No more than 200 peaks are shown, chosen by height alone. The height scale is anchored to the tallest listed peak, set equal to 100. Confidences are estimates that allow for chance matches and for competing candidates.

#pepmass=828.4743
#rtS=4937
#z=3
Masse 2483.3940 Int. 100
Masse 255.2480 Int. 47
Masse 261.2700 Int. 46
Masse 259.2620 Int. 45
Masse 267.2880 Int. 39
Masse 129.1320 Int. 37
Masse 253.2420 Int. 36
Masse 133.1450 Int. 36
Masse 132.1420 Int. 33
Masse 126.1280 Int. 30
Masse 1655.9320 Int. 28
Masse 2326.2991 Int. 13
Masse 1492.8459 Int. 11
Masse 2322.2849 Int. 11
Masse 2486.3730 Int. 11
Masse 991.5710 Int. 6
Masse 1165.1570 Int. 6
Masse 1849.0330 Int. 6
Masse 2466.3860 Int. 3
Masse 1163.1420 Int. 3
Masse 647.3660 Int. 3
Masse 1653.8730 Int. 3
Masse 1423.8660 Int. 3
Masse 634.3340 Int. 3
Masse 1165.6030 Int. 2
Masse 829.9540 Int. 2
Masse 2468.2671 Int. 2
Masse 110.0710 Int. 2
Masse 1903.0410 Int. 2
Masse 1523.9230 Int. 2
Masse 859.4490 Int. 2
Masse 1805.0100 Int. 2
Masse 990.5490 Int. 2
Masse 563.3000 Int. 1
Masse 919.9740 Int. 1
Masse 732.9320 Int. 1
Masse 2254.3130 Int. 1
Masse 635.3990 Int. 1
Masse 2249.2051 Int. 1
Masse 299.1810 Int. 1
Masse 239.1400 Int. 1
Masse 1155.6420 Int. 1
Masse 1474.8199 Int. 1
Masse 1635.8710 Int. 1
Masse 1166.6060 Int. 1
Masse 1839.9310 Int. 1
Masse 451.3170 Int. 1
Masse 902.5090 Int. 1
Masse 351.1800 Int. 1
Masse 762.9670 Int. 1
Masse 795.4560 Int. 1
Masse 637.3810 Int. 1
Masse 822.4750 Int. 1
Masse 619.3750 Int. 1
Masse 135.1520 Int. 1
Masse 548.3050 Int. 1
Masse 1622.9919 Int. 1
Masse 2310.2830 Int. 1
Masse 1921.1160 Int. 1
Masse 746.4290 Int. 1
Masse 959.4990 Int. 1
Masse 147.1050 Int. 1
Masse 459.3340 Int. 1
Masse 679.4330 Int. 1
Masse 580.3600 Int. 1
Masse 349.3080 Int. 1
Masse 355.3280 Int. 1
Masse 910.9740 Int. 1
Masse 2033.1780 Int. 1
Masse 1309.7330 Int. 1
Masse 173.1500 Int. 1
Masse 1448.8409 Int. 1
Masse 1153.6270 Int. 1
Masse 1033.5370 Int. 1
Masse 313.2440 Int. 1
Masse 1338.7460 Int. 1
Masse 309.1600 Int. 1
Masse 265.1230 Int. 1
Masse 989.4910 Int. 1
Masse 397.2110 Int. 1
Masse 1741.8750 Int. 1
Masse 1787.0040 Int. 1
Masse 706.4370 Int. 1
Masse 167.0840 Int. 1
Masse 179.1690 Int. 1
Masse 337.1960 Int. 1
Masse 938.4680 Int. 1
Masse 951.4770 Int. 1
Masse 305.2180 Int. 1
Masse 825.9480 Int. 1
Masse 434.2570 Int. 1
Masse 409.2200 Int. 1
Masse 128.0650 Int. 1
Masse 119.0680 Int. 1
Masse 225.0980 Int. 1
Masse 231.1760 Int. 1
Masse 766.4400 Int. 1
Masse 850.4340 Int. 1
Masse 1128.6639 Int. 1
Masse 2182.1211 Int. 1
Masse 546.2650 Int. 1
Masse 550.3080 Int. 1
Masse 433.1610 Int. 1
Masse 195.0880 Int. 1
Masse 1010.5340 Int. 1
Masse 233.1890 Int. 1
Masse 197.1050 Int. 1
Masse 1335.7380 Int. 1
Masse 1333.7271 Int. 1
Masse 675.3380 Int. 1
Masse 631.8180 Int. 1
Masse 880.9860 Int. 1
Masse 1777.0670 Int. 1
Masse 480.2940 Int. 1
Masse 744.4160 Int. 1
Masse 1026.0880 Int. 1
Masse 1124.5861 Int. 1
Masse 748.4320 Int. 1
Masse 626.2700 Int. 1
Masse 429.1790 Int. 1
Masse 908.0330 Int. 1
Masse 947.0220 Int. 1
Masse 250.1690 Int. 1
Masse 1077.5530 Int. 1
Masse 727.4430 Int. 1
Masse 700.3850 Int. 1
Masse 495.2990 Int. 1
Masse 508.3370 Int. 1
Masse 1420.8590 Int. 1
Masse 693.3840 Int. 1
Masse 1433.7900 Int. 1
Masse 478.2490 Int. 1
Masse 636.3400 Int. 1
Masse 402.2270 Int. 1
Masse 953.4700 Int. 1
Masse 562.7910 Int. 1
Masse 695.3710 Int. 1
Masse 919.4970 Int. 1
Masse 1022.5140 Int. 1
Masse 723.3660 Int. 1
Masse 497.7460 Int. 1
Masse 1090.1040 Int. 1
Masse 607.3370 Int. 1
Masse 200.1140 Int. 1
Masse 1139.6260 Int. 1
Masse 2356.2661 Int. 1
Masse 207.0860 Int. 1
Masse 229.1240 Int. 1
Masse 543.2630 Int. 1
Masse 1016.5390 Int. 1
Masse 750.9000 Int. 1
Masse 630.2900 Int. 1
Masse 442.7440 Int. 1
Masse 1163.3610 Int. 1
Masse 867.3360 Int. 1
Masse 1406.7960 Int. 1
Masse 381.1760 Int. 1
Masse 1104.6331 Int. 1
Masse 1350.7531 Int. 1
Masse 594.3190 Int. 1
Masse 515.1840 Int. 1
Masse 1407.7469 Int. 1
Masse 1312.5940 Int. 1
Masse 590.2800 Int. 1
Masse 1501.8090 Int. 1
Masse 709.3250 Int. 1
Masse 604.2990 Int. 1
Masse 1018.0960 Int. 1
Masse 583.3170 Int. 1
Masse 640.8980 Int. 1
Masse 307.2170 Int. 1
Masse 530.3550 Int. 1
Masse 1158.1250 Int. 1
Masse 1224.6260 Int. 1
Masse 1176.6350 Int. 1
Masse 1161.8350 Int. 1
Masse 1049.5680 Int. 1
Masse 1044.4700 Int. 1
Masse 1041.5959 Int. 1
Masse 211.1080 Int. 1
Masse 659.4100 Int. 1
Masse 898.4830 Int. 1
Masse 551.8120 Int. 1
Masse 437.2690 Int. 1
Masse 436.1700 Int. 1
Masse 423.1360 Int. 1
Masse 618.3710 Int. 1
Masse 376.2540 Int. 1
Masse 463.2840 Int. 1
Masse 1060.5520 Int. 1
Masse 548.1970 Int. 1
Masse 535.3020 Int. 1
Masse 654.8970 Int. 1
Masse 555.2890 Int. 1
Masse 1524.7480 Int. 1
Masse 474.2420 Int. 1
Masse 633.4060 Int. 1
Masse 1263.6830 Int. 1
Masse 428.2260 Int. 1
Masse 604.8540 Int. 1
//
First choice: [TMTpro]-EEAPEVTK[TMTpro]PSQVEK[TMTpro] 90%
Mods: a TMTpro tag on the N-terminus, a TMTpro tag on K8 and a TMTpro tag on K14
Elemental formula: C91[13C]21H186N20[15N]6O35
Calculated mass: 2482.4101 Da
Explained intensity: 26%
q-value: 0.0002
Neutral mass: 2482.401 Da
Annotation: 126.1280: tag reporter, 129.1320: tag reporter, 132.1420: tag reporter, 133.1450: tag reporter, 135.1520: tag reporter, 434.2570: b1, 451.3170: y1, 535.3020: a2, 563.3000: b2, 580.3600: y2, 634.3340: b3, 679.4330: y3, 762.9670: y8++, 795.4560: b9++, 822.4750: prec-H2O+++, 959.4990: b6, 991.5710: y6, 1060.5520: b7, 1423.8660: y7, 1474.8199: b8-H2O, 1492.8459: b8, 1787.0040: b11-H2O, 1805.0100: b11, 1921.1160: y12
Probably mixed in: [TMTpro]-ENVPPGPEVC[Carbamidomethyl]ISHQEGK[TMTpro] (3+, m/z 829.10): 508.3370: y2, 637.3810: y3, 647.3660: b3, 744.4160: b4, 1124.5861: b8, 1741.8750: y13

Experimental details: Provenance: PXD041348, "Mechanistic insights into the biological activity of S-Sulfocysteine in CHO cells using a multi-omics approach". The biological material was derived from Cricetulus griseus. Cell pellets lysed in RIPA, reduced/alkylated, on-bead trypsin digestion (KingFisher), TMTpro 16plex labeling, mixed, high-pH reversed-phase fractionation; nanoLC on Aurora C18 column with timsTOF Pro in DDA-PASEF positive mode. Sample conditions: run type: fraction series; strain: CHO-K1 GS; material: cells; extract: tryptic peptides, high pH reversed-phase fraction; fraction: fraction 2. The proteins underwent trypsin digestion. The peptides were measured on timsTOF Pro.